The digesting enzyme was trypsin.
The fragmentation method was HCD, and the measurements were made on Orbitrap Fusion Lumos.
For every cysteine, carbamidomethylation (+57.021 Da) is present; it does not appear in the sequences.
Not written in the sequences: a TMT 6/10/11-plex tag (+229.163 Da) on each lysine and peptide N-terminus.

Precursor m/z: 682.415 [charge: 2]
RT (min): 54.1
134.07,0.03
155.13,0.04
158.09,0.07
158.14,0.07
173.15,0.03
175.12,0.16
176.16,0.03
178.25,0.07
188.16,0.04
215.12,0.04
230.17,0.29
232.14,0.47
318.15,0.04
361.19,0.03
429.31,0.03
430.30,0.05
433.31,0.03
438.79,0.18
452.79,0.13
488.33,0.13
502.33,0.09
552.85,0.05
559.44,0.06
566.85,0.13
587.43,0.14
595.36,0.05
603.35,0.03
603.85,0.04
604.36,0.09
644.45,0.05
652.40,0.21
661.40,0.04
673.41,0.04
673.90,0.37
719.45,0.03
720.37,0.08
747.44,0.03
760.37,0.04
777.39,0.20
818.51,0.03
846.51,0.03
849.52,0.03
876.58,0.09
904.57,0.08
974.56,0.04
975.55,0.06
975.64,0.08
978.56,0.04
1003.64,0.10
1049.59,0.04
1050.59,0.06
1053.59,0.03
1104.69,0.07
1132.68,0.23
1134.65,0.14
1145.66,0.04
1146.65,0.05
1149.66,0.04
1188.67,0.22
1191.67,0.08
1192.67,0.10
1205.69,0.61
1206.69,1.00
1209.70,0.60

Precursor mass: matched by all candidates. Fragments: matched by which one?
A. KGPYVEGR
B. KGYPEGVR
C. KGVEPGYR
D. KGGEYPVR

Pick A, KGPYVEGR.

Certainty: 99%
Explained peaks: 158.09 -> y1-17; 175.12 -> y1; 215.12 -> y2-17; 230.17 -> whole tag; 232.14 -> y2; 318.15 -> int(GPY); 361.19 -> y3; 452.79 -> b4^2; 502.33 -> b5^2; 559.44 -> a1; 566.85 -> b6^2; 587.43 -> b1; 595.36 -> b7^2; 644.45 -> b2; 673.41 -> precursor-18^2; 673.90 -> precursor-17^2; 720.37 -> y6; 760.37 -> y7-17; 777.39 -> y7; 876.58 -> a4; 904.57 -> b4; 975.64 -> a5; 1003.64 -> b5; 1104.69 -> a6; 1132.68 -> b6